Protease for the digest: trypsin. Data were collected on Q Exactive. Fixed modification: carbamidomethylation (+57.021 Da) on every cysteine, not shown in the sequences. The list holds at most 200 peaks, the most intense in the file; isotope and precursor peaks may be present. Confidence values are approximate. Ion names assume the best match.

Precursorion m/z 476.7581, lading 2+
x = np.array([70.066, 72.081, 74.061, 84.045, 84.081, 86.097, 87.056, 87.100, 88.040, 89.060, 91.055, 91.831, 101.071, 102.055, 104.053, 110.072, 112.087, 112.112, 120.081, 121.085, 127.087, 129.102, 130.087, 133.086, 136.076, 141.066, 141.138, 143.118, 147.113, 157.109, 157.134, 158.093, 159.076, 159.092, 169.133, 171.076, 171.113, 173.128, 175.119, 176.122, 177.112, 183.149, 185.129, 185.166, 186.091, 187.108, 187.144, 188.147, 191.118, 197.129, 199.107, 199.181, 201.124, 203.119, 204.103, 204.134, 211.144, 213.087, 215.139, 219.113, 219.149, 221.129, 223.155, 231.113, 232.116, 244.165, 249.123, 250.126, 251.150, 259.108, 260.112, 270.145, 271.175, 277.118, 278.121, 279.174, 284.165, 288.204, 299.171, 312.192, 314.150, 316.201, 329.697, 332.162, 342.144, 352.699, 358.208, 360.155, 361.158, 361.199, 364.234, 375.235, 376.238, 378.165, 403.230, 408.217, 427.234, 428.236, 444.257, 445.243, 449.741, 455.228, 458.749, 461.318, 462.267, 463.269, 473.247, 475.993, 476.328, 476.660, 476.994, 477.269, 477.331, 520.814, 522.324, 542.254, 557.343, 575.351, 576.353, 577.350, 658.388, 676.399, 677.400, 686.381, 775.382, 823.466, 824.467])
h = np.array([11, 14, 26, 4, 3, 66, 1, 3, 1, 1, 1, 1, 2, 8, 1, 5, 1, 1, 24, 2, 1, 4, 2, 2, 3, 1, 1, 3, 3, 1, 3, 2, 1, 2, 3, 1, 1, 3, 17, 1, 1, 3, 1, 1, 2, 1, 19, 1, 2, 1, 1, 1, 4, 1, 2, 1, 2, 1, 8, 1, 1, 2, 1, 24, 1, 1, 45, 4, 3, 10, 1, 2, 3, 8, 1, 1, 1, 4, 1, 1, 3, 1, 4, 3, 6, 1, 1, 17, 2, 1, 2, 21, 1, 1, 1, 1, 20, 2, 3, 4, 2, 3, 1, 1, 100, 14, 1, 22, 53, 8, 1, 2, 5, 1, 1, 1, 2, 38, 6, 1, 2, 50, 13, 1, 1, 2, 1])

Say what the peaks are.
175.119 y(1)
288.204 y(2)
375.235 y(3)
462.267 y(4)
575.351 y(5)
676.399 y(6)
823.466 y(7)
277.118 b(2)
378.165 b(3)
157.109 y(1)-H2O
158.093 y(1)-NH3
271.175 y(2)-NH3
358.208 y(3)-NH3
444.257 y(4)-H2O
445.243 y(4)-NH3
557.343 y(5)-H2O
279.174 y(5)-H2O^2
658.388 y(6)-H2O
329.697 y(6)-H2O^2
403.230 y(7)-H2O^2
259.108 b(2)-H2O
360.155 b(3)-H2O
102.055 a(1)
249.123 a(2)
173.128 int. LS-CO
187.144 int. TL-CO
197.129 int. TL-H2O
201.124 int. LS
215.139 int. TL
74.061 imm T
84.045 imm E-H2O
86.097 imm L/I
112.087 imm R-NH3
120.081 imm F
87.100 imm L/I+i
121.085 imm F+i
176.122 y(1)+i
188.147 int. TL-CO+i
250.126 a(2)+i
260.112 b(2)-H2O+i
278.121 b(2)+i
361.158 b(3)-H2O+i
376.238 y(3)+i
463.269 y(4)+i
576.353 y(5)+i
677.400 y(6)+i
824.467 y(7)+i

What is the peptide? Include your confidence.
EFTLSSLR (99%)

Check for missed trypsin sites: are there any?
Count: 0.

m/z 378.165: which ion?
The ion observed at m/z 378.165 is b(3). It represents the first 3 residues (EFT), charge 1+.

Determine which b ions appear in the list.
b2 and b3.

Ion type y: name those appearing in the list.
y1, y2, y3, y4, y5, y6 and y7.